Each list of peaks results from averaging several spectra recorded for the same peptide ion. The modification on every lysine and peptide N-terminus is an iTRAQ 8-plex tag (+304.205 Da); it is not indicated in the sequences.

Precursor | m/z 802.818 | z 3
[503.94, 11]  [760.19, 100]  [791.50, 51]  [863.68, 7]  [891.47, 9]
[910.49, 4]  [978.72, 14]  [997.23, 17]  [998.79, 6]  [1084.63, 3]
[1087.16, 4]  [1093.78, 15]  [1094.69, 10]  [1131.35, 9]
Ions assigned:
mz,ion
503.94,b6++
978.72,b15++
891.47,b5-H2O
Peptide matches:
1. YRPGMPILSVVVPEIK: 60%

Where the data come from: Biological source: Arabidopsis thaliana. Tandem mass spectra were obtained by CID. Fragment masses are of low resolution, good to about 0.5 m/z.